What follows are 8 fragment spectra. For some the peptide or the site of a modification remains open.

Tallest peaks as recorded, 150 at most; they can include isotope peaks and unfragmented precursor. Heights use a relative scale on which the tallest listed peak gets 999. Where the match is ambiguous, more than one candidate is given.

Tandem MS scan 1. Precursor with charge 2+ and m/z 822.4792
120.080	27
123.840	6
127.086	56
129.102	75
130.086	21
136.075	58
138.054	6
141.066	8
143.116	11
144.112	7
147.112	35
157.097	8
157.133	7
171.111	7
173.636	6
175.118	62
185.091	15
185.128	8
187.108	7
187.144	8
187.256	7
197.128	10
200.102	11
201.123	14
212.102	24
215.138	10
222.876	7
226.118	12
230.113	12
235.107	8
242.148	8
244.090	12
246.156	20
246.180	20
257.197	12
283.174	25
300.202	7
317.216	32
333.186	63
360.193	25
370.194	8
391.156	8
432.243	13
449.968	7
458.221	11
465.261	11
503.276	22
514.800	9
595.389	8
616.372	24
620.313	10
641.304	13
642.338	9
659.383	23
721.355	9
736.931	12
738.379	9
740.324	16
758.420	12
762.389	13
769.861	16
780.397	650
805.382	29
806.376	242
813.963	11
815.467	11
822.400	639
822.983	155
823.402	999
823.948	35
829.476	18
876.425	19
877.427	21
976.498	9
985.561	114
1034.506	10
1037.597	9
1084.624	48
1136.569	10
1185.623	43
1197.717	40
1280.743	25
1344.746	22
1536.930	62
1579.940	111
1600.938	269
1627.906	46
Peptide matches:
- K[Carbamyl]KM[Oxidation]LVGVNVLADAVK: 0.85
- another sequence or form: 0.15
Calculated monoisotopic mass: 1642.9440 Da
Share of listed intensity explained: 14%
Protein: Chaperonin GroEL (groEL, P30718)
Measured neutral mass: 1642.944 Da
Identified fragments: 129.102 y1-H2O, 130.086 y1-NH3, 144.112 a1, 147.112 y1, 246.180 y2, 283.174 b2-NH3, 300.202 b2, 317.216 y3, 432.243 y4, 465.261 b8²⁺, 503.276 y5, 514.800 b9²⁺, 595.389 b5-CH4SO, 616.372 y6, 659.383 b5, 736.931 y14²⁺, 813.963 parent-NH3²⁺, 815.467 b7, 829.476 y8, 985.561 y10, 1084.624 y11, 1197.717 y12, 1280.743 y13-CH4SO, 1344.746 y13

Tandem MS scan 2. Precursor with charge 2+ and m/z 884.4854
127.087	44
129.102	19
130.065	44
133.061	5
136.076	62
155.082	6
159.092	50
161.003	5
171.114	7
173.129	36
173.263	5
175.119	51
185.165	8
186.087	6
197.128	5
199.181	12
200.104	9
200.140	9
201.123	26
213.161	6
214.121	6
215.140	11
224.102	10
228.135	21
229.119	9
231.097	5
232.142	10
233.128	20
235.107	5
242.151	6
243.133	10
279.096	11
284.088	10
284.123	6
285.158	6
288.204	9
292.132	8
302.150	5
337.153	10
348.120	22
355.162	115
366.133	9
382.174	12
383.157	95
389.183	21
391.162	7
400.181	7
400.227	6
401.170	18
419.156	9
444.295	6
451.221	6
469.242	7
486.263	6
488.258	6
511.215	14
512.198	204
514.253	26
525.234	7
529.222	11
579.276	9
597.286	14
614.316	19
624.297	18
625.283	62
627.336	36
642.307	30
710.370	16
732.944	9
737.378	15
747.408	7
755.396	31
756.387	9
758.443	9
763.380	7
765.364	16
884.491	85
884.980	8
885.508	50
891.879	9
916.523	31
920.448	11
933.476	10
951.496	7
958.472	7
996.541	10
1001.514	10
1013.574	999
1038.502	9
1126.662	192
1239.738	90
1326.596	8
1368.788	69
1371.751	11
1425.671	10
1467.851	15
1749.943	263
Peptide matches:
- QN[Deamidated]GVELLPGTNVTGVLR: 0.90
Calculated monoisotopic mass: 1766.9527 Da
Share of listed intensity explained: 64%
Protein: Hydrogen cyanide synthase subunit HcnC (hcnC, G3XD12)
Measured neutral mass: 1766.956 Da
Identified fragments: 127.087 internal PG-CO, 155.082 internal PG, 173.129 internal VT-CO, 175.119 y1, 185.165 internal VL-CO, 201.123 internal VT, 213.161 internal VL, 215.140 internal EL-CO, 229.119 internal VE, 243.133 internal EL, 284.088 b3-NH3, 288.204 y2, 382.174 b4-H2O, 383.157 b4-NH3, 400.181 b4, 444.295 y4, 469.242 internal PGTNV, 511.215 b5-H2O, 512.198 b5-NH3, 529.222 b5, 614.316 a6, 624.297 b6-H2O, 625.283 b6-NH3, 642.307 b6, 737.378 b7-H2O, 755.396 b7, 758.443 y7, 916.523 y9, 996.541 y10-NH3, 1013.574 y10, 1126.662 y11, 1239.738 y12, 1368.788 y13, 1467.851 y14

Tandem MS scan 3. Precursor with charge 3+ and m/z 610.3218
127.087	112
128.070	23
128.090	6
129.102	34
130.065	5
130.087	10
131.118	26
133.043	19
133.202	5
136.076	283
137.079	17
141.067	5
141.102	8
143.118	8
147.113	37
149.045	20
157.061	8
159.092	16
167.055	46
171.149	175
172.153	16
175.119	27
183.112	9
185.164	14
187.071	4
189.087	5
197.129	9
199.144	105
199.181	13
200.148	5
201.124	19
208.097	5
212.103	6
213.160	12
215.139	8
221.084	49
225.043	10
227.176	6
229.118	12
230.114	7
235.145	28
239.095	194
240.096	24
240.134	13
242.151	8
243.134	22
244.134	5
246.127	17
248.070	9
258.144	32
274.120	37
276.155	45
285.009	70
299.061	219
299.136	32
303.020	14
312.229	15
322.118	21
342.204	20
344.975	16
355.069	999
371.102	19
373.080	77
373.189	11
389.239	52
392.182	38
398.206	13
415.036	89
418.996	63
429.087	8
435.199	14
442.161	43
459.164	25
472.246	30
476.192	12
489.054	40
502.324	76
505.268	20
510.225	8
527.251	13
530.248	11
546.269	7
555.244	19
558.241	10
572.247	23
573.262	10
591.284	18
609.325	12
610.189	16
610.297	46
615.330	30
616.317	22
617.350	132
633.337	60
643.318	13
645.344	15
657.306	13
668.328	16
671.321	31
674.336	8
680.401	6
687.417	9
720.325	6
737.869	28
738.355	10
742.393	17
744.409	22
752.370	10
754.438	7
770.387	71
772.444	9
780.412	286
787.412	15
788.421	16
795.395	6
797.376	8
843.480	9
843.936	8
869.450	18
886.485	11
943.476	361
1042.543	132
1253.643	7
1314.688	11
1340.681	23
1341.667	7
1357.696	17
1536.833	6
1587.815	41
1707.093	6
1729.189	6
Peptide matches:
- VVLC[Carbamidomethyl]SGK[Carbamyl]VYYDLLEK: 0.90
Calculated monoisotopic mass: 1827.9441 Da
Share of listed intensity explained: 41%
Measured neutral mass: 1827.944 Da
Identified fragments: 129.102 y1-H2O, 130.087 y1-NH3, 133.043 Imm-C(cam), 136.076 Imm-Y, 137.079 Imm-Y 13C, 147.113 y1, 171.149 a2, 172.153 a2 13C, 199.144 b2, 200.148 b2 13C, 258.144 y2-H2O, 276.155 y2, 312.229 b3, 342.204 internal DLL, 373.189 internal VLC[Carbamidomethyl], 389.239 y3, 392.182 internal YDL, 442.161 internal YYD, 472.246 y7²⁺, 476.192 internal C[Carbamidomethyl]SGK[Carbamyl], 502.324 y4, 505.268 internal YDLL, 555.244 internal YYDL, 616.317 b6, 617.350 y5, 770.387 b7-NH3, 780.412 y6, 787.412 b7, 788.421 b7 13C, 869.450 b8-NH3, 886.485 b8, 943.476 y7, 1042.543 y8, 1253.643 y10-NH3, 1340.681 y11-NH3, 1357.696 y11

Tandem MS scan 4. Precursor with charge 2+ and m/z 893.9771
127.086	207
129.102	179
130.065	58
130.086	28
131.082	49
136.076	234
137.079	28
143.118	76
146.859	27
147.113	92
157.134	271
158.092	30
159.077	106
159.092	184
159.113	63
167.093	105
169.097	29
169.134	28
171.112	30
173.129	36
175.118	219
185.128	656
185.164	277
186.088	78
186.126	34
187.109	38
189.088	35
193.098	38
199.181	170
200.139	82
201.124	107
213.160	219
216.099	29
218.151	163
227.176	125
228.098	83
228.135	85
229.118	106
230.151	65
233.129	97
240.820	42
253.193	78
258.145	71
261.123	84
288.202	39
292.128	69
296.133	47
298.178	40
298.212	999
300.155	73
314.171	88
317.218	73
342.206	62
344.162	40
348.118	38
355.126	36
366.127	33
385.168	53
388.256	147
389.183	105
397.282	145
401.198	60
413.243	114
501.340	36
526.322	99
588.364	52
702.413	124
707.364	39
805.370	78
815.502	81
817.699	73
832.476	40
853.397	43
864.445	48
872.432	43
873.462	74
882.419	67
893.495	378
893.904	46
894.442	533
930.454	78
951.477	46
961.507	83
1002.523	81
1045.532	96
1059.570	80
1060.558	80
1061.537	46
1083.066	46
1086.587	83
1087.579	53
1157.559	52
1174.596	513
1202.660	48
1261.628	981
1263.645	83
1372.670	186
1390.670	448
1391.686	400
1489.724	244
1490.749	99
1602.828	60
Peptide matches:
- AILVESN[Deamidated]DELNSLAVAK: 0.95
Calculated monoisotopic mass: 1785.9360 Da
Share of listed intensity explained: 55%
Protein: Electron transfer flavoprotein subunit beta (etfB, Q9HZP6)
Measured neutral mass: 1785.940 Da
Identified fragments: 129.102 y1-H2O, 130.086 y1-NH3, 143.118 internal AV-CO, 147.113 y1, 157.134 a2, 171.112 internal AV, 185.128 b2, 185.164 internal LV-CO, 199.181 internal IL-CO, 200.139 y2-H2O, 201.124 y2-NH3, 213.160 internal LV, 218.151 y2, 227.176 internal IL, 228.135 internal LN, 229.118 internal VE, 298.212 b3, 317.218 y3, 342.206 internal LVE, 388.256 y4, 397.282 b4, 501.340 y5, 526.322 b5, 588.364 y6, 702.413 y7, 815.502 y8, 1059.570 y10, 1157.559 y11-NH3, 1174.596 y11, 1261.628 y12, 1372.670 y13-H2O, 1390.670 y13, 1489.724 y14, 1602.828 y15

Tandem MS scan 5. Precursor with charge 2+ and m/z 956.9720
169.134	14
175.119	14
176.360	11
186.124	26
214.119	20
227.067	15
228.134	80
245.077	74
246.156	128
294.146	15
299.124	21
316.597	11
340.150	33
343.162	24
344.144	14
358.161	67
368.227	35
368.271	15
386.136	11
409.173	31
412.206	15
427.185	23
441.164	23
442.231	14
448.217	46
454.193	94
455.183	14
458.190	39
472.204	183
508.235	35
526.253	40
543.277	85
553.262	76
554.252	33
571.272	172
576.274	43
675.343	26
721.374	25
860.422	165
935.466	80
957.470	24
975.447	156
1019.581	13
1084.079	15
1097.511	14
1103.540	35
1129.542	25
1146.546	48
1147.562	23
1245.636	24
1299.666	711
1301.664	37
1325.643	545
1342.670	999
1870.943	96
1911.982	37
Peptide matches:
- EDLNVPVK[Carbamyl]DGQVQSDAR: 0.90
Calculated monoisotopic mass: 1911.9286 Da
Share of listed intensity explained: 68%
Protein: Phosphoglycerate kinase (pgk, Q9I5Y4)
Measured neutral mass: 1911.929 Da
Identified fragments: 175.119 y1, 186.124 internal NV-CO, 214.119 internal NV, 227.067 b2-H2O, 228.134 internal LN, 245.077 b2, 246.156 y2, 340.150 b3-H2O, 343.162 internal DLN, 358.161 b3, 368.227 internal PVK[Carbamyl], 442.231 internal DLNV, 448.217 y4, 454.193 b4-H2O, 472.204 b4, 543.277 a5, 553.262 b5-H2O, 571.272 b5, 576.274 y5, 675.343 y6, 721.374 y13²⁺, 860.422 y8, 975.447 y9, 1146.546 y10, 1325.643 y12-NH3, 1342.670 y12

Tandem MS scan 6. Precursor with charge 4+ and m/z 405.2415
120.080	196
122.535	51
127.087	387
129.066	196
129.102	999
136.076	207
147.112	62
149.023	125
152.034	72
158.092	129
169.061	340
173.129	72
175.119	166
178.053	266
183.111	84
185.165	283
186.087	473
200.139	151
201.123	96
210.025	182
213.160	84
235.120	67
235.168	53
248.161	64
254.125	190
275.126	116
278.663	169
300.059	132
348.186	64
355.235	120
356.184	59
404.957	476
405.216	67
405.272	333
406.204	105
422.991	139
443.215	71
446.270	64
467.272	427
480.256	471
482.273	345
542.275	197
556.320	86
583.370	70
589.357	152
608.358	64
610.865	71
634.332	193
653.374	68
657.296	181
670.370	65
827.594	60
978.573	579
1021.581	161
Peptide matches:
- GQVLAKPGTIK[Carbamyl]PHTK: 0.75
- GQVLAK[Carbamyl]PGTIKPHTK: 0.10
Protein: Elongation factor Tu (tufA, P09591)
Measured neutral mass: 1616.937 Da
Identified fragments (top candidate): 129.102 y1-H2O, 147.112 y1, 158.092 a2, 169.061 b2-NH3, 186.087 b2, 248.161 y2, 482.273 y4, 610.865 y11²⁺, 653.374 y5, 1021.581 y9

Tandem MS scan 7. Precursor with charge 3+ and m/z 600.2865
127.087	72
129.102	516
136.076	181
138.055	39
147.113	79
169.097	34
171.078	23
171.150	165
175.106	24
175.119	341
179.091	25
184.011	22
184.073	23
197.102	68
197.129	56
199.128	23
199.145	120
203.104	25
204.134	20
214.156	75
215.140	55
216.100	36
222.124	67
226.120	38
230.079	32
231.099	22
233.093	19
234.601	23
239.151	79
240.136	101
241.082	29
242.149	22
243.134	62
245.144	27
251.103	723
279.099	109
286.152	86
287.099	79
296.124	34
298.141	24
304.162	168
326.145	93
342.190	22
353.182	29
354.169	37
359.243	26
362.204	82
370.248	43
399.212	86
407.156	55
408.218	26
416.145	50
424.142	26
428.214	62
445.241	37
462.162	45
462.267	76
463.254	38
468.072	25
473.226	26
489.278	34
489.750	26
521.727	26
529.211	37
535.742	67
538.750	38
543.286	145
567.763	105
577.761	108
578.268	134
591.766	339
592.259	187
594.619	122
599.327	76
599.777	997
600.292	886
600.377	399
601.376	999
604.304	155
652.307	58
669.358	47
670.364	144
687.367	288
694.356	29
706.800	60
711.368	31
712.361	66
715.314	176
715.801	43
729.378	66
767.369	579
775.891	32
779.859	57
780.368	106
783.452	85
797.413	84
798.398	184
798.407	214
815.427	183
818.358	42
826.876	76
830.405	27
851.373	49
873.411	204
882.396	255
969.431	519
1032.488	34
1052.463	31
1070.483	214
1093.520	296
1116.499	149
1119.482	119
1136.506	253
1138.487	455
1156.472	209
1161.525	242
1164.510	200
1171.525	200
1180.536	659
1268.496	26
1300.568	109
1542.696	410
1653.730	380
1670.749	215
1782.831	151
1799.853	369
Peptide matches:
- KQIEETTSDYDRE[Carbamidomethyl]K: 0.75
- another sequence or form: 0.25
Measured neutral mass: 1797.838 Da
Identified fragments: 129.102 y1-H2O, 136.076 Imm-Y, 147.113 y1, 239.151 b2-H2O, 240.136 b2-NH3, 245.144 y3²⁺, 370.248 b3, 473.226 internal IEET, 489.278 y3, 535.742 y8²⁺, 594.619 parent-NH3³⁺, 600.292 parent³⁺, 604.304 y4, 706.800 y11-NH3²⁺, 711.368 b6-H2O, 712.361 b6-NH3, 715.314 y11²⁺, 729.378 b6, 767.369 y5, 818.358 b13-NH3²⁺, 826.876 b13²⁺, 882.396 y6, 969.431 y7, 1032.488 b9, 1052.463 y8-H2O, 1070.483 y8, 1171.525 y9, 1300.568 y10, 1542.696 y12, 1653.730 y13-NH3, 1670.749 y13

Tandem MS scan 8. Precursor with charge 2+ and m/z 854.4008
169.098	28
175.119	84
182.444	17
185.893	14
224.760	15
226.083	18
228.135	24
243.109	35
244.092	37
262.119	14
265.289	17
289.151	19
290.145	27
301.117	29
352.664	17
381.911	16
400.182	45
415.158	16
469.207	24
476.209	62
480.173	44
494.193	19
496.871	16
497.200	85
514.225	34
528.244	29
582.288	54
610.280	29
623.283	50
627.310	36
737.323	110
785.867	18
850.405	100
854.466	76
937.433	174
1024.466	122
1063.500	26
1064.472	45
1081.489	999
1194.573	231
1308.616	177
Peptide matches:
- VGDQNLGSSLNFE[Carbamidomethyl]DR: 0.70
- another sequence or form: 0.30
Measured neutral mass: 1706.787 Da
Identified fragments: 175.119 y1, 228.135 internal NL, 243.109 internal QN, 244.092 internal DQ, 262.119 internal NF, 290.145 y2, 301.117 internal GDQ, 400.182 b4, 415.158 internal GDQN, 476.209 y3, 497.200 b5-NH3, 514.225 b5, 610.280 b6-NH3, 623.283 y4, 627.310 b6, 737.323 y5, 850.405 y6, 937.433 y7, 1024.466 y8, 1064.472 y9-NH3, 1081.489 y9, 1194.573 y10, 1308.616 y11

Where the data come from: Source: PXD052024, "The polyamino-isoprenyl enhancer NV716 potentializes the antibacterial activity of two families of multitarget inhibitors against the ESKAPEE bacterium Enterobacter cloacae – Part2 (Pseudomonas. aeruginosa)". Species: Pseudomonas aeruginosa BWHPSA046. Proteins were cut into peptides with trypsin. Mass spectrometer used: Q Exactive Plus. Where isotope peaks gave a fragment's charge, it was converted to its singly charged m/z.